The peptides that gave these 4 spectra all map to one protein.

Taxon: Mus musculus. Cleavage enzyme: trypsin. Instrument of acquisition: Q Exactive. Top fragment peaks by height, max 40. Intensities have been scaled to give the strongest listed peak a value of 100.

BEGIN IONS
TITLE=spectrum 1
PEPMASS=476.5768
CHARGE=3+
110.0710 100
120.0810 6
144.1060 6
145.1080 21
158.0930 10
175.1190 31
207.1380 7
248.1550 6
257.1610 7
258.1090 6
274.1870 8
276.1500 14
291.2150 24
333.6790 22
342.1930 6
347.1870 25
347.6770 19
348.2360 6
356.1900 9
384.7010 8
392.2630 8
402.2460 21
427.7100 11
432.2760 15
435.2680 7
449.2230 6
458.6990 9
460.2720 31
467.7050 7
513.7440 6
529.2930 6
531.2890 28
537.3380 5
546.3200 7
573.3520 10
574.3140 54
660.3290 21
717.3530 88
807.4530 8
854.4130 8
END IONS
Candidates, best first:
#1 (+144.10)-MALNHGEEQVR | 99%
Fragment matches: 110.0710 (imm(H)), 145.1080 (cleaved tag), 158.0930 (y1-NH3), 175.1190 (y1), 248.1550 (a1), 257.1610 (y2-NH3), 258.1090 (int. EQ), 274.1870 (y2), 276.1500 (b1), 347.1870 (b2), 347.6770 (b5-NH3²⁺), 356.1900 (b5²⁺), 384.7010 (b6²⁺), 402.2460 (y3), 427.7100 (y7²⁺), 432.2760 (a3), 449.2230 (b7²⁺), 460.2720 (b3), 513.7440 (b8²⁺), 531.2890 (y4), 546.3200 (a4), 574.3140 (b4), 660.3290 (y5), 717.3530 (y6), 854.4130 (y7)

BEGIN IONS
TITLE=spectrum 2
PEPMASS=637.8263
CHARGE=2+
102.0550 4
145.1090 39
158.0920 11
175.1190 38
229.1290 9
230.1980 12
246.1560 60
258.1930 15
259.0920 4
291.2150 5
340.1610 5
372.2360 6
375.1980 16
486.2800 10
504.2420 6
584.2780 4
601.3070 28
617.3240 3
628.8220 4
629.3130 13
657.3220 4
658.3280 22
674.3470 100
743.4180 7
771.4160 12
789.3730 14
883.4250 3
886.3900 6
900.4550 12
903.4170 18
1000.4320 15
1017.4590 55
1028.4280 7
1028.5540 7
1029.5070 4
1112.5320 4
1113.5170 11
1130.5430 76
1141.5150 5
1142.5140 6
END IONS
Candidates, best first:
#1 (+144.10)-LNNDGLEEAR | 99%
Fragment matches: 102.0550 (imm(E)), 145.1090 (cleaved tag), 158.0920 (y1-NH3), 175.1190 (y1), 229.1290 (y2-NH3), 230.1980 (a1), 246.1560 (y2), 258.1930 (b1), 259.0920 (int. EE), 372.2360 (b2), 375.1980 (y3), 486.2800 (b3), 504.2420 (y4), 584.2780 (b4-NH3), 601.3070 (b4), 617.3240 (y5), 628.8220 (prec-H2O²⁺), 629.3130 (prec-NH3²⁺), 657.3220 (y6-NH3), 658.3280 (b5), 674.3470 (y6), 743.4180 (a6), 771.4160 (b6), 789.3730 (y7), 883.4250 (b7-NH3), 886.3900 (y8-NH3), 900.4550 (b7), 903.4170 (y8), 1000.4320 (y9-NH3), 1017.4590 (y9), 1029.5070 (b8)

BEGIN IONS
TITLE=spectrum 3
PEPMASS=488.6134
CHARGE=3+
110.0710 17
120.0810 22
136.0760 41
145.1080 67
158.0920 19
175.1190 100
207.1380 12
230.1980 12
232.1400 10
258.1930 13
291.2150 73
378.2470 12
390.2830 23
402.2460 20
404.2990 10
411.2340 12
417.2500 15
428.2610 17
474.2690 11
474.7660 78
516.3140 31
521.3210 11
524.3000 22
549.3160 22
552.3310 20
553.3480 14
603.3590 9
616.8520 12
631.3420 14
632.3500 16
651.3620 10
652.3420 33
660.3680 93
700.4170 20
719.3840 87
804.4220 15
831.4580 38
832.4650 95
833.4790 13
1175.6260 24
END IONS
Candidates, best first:
#1 (+144.10)-SESLK(+144.10)DVLER | 99%
Fragment matches: 145.1080 (cleaved tag), 158.0920 (y1-NH3), 175.1190 (y1), 232.1400 (b1), 417.2500 (y3), 474.7660 (b6²⁺), 516.3140 (y4), 524.3000 (b7²⁺), 552.3310 (y8²⁺), 616.8520 (y9²⁺), 631.3420 (y5)

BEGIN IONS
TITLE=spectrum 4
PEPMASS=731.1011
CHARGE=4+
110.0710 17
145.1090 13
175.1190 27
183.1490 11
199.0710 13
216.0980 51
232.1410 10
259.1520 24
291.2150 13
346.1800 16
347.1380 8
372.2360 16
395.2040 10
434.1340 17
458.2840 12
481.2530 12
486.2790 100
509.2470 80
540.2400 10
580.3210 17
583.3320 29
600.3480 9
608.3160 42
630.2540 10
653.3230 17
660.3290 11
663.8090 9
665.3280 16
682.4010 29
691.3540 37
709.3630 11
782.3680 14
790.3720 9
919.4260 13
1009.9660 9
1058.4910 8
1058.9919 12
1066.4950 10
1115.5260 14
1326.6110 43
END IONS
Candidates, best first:
#1 (+144.10)-SYNVTPPPIEESHPYFHEIYSDR | 99%
Fragment matches: 110.0710 (imm(H)), 145.1090 (cleaved tag), 175.1190 (y1), 232.1410 (b1), 395.2040 (b2), 481.2530 (a3), 509.2470 (b3), 540.2400 (y4), 580.3210 (a4), 608.3160 (b4), 653.3230 (y5), 663.8090 (y10²⁺), 691.3540 (b5-H2O), 709.3630 (b5), 782.3680 (y6), 919.4260 (y7), 1009.9660 (y16²⁺), 1058.4910 (y17²⁺), 1058.9919 (y17²⁺ M+1), 1066.4950 (y8), 1326.6110 (y10)

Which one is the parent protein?
Bisphosphoglycerate mutase (Bpgm, P15327).

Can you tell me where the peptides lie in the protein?
LNNDGLEEAR (30-39), MALNHGEEQVR (103-113), SYNVTPPPIEESHPYFHEIYSDR (118-140), SESLKDVLER (155-164).

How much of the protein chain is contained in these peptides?
The protein has 259 residues and they cover 54 of them (21%).